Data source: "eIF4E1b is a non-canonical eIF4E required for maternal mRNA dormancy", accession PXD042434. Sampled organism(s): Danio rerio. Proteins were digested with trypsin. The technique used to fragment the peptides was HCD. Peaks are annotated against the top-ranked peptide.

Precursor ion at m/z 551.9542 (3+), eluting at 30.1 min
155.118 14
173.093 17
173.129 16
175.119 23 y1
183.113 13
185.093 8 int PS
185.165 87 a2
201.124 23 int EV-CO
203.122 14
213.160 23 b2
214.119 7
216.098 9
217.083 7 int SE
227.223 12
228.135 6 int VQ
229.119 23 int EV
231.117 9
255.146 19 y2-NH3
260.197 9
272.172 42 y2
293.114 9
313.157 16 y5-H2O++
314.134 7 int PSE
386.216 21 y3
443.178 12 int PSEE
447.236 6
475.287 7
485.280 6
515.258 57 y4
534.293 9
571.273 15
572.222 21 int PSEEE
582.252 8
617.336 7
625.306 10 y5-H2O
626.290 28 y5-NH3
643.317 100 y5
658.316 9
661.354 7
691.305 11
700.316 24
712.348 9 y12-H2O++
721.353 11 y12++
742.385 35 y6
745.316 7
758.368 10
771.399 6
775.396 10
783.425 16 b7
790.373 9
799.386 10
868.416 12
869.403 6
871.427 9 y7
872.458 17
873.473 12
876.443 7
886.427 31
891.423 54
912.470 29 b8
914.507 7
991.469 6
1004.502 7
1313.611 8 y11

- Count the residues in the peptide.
  14 residues long.

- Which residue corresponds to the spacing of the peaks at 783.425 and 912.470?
  For a gap of 129.045, the match is glutamate (E), with residue mass 129.043.

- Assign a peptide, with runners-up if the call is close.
  1. VIKPSEEEVQENPR (0.99)

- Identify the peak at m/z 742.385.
  The identity of the m/z 742.385 peak is y6: the last 6 residues (VQENPR), charge 1+.

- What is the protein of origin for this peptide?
  12S rRNA N(4)-cytidine methyltransferase METTL15 isoform X1 (mettl15, A0AC58FZ98), residues 429 to 442.